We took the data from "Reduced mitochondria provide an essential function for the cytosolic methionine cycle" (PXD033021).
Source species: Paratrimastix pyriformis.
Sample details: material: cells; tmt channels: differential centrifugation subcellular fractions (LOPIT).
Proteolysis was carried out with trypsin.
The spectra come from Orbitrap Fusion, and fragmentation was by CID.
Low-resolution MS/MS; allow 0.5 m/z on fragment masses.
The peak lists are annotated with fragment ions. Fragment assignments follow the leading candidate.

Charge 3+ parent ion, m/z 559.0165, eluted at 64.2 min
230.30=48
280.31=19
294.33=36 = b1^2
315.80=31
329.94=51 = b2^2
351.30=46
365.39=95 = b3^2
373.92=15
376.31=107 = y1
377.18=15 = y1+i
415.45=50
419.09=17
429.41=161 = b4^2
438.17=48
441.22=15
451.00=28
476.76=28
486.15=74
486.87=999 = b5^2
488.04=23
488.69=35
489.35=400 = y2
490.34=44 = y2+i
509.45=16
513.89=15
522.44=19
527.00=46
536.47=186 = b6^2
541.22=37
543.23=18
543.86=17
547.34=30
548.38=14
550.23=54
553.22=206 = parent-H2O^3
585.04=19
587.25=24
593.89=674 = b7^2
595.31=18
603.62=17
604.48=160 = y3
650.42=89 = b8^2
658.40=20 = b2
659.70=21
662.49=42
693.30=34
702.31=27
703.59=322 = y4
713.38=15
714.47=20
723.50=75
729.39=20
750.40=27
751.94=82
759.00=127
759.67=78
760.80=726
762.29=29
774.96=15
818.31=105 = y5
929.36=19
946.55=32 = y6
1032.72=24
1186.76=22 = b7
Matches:
- (tmt)-K(tmt)AAQDVDLK(tmt) 99%
Mods: a TMT 6/10/11-plex tag on the N-terminus, a TMT 6/10/11-plex tag on K1 and a TMT 6/10/11-plex tag on K9
Calculated mass: 1674.0285 Da
Precursor error: -0.5 ppm
Matched intensity: 63%
Bonds covered: 8 of 8
Source protein: Small ribosomal subunit protein eS1 (PAPYR_7899, A0ABQ9YMN6)
Position in protein: 175-183
Precursor neutral mass: 1674.028 Da
Order taken from the database: none